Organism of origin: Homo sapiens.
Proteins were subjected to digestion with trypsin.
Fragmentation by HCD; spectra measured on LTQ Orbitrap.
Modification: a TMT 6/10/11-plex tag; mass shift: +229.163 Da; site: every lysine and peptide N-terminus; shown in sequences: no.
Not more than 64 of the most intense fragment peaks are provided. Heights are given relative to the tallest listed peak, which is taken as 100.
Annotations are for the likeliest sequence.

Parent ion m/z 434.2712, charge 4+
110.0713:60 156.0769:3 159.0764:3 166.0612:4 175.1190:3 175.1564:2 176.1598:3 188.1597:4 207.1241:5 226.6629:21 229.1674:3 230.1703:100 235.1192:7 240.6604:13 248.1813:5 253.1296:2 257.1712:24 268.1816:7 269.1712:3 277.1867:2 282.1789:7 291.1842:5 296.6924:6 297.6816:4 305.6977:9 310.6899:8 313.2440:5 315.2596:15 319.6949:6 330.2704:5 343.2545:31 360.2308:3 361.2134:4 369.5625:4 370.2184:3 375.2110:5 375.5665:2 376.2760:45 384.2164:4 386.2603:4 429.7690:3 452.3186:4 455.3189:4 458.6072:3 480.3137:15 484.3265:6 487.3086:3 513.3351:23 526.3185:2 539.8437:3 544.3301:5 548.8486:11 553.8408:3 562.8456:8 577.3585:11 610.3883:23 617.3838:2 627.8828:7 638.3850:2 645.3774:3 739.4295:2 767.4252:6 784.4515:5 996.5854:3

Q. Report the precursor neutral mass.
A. In daltons, 1733.056, from (m/z − 1.00728) × 4.

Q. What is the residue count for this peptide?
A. 9 residues in total.

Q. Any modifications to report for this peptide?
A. No reportable modification.

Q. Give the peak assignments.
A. y1 376.2760; y2 513.3351; y2++ 257.1712; y3 610.3883; y3++ 305.6977; y4++ 484.3265; y5++ 548.8486; y6++ 577.3585; y7++ 627.8828; b1 343.2545; b2 480.3137; b2++ 240.6604; b3++ 291.1842; b4 638.3850; b4++ 319.6949; b5 767.4252; b5++ 384.2164; b6++ 562.8456; b6+++ 375.5665; y5-H2O++ 539.8437; b3-H2O++ 282.1789; b4-H2O++ 310.6899; b5-H2O++ 375.2110; b6-H2O++ 553.8408; a1 315.2596; a2 452.3186; a5 739.4295; p-H2O++++ 429.7690; internal TG 159.0764; internal PH-CO 207.1241; internal PH 235.1192; internal KP 455.3189; internal EK 487.3086; internal GEK-H2O 526.3185; internal GEK 544.3301; internal TGEK 645.3774; imm H 110.0713; whole tag 230.1703

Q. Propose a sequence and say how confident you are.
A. IHTGEKPHK (85%); or LHTGEKPHK (10%)
Leucine and isoleucine cannot be told apart here.

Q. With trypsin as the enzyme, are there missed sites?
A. It has none.